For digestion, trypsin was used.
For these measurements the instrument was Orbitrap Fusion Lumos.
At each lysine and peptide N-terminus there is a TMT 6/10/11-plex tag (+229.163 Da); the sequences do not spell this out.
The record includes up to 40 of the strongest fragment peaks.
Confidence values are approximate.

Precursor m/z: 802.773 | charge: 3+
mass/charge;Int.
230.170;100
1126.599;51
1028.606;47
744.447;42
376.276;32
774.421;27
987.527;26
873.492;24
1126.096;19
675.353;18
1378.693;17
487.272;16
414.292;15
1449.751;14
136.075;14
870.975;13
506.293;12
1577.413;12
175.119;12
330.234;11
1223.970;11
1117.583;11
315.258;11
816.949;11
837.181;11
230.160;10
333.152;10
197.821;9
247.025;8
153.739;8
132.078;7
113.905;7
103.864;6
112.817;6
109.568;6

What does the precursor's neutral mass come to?
That works out to 2405.297 Da: (m/z − 1.00728) × 3.

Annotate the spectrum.
136.075 Imm-Y, 230.170 whole tag, 330.234 a1, 376.276 y1, 487.272 b2, 506.293 y7-NH3²⁺, 675.353 b4, 744.447 y5, 774.421 b5, 816.949 y12²⁺, 873.492 b6, 987.527 b7, 1028.606 y7, 1126.599 y8-NH3, 1378.693 b10

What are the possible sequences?
QETSVVNYIDQRPAAEK, high

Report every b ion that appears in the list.
b2, b4, b5, b6, b7 and b10.